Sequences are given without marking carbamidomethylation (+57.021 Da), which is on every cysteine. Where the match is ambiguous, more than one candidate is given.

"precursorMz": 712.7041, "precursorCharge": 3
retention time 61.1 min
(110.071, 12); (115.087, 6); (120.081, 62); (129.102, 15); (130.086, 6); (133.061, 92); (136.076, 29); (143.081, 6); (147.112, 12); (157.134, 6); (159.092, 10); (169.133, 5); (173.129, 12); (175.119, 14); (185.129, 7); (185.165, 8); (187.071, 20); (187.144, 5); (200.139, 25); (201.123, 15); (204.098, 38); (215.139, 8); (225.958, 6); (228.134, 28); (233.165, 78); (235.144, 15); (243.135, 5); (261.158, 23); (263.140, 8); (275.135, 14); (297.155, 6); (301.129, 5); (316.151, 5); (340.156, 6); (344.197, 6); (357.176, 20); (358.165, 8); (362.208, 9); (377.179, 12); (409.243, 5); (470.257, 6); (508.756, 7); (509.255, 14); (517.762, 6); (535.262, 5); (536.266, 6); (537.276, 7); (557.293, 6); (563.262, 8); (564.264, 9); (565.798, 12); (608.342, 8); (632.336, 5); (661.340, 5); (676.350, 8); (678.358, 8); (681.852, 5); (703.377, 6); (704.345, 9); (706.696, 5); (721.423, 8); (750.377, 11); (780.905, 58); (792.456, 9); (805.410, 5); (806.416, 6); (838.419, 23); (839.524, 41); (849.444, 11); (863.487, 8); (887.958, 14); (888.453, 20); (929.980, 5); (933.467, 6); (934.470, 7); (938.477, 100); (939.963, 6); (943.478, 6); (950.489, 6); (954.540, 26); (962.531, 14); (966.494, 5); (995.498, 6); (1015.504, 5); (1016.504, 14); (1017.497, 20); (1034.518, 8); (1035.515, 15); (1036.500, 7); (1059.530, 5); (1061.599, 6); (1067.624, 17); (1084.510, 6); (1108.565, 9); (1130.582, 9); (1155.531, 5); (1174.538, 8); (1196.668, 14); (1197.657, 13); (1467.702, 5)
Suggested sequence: FITVDPDRDDVAALAQYVK
Estimated probability: 99%
Modified residues: none
Elemental formula: C96H150N24O31
Error: +0.3 ppm
Share of listed intensity explained: 39%
Backbone bonds with an ion: 11 of 18
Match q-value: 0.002
Order not shown by the fragments: F1-I2, P6-D10, A15-Q16, Y17-V18
Ions assigned:
| m/z | ion |
|---|---|
| 120.08 | imm. F |
| 129.10 | y(1)-H2O+ |
| 130.09 | y(1)-NH3+ |
| 136.08 | imm. Y |
| 147.11 | y(1)+ |
| 233.17 | a(2)+ |
| 261.16 | b(2)+ |
| 316.15 | int(TVD) |
| 344.20 | b(3)-H2O+ |
| 357.18 | int(DVAA) |
| 362.21 | b(3)+ |
| 409.24 | y(3)+ |
| 608.34 | y(5)+ |
| 706.70 | precursor-H2O+++ |
| 721.42 | y(6)+ |
| 780.91 | y(14)++ |
| 792.46 | y(7)+ |
| 838.42 | y(15)++ |
| 863.49 | y(8)+ |
| 887.96 | y(16)++ |
| 888.45 | y(16)++ isotope |
| 938.48 | y(17)++ |
| 995.50 | b(18)++ |
| 1174.54 | b(10)+ |

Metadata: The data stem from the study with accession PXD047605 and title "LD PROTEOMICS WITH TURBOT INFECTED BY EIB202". Taxonomy: Scophthalmus maximus. Recorded for this sample: material: liver lipid droplets; time: 48 hours post-injection; treatment: PBS injection (control). The proteins had been digested by trypsin. Recorded with HCD fragmentation (instrument: Q Exactive HF).